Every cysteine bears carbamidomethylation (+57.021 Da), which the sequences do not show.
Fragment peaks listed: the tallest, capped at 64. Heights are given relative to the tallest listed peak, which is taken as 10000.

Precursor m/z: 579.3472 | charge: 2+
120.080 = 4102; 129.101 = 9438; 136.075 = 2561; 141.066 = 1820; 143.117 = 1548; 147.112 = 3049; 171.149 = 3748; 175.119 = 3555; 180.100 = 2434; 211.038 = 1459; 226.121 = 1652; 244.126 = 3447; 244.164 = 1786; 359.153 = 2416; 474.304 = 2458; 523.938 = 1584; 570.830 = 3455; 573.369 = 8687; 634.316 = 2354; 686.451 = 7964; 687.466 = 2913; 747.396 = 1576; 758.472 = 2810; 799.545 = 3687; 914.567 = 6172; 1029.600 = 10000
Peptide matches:
1) KDDLIVVISR, very strong
Modified residues: none; Calculated monoisotopic mass: 1156.6816 Da; Error: -1.5 ppm; Bonds covered: 7 of 9; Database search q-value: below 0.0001; Protein match: Ack-related non-receptor tyrosine kinase (ark-1, G5EBZ8); Position in protein: 402-411; Protein's organism: Caenorhabditis elegans
Assigned peaks: y1 (175.12) | b2-H2O (226.12) | b2 (244.13) | b3 (359.15) | y4 (474.30) | precursor-NH3++ (570.83) | y5 (573.37) | y6 (686.45) | y7 (799.55) | y8 (914.57) | y9 (1029.60)

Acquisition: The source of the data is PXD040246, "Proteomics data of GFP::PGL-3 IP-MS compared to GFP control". Origin (species): Caenorhabditis elegans. The sample: material: embryos; treatment: heat stress (26 °C); extract: GFP-Trap immunoprecipitation. Peptides were generated by digestion with trypsin. Run on Orbitrap Exploris 480, fragmented with HCD.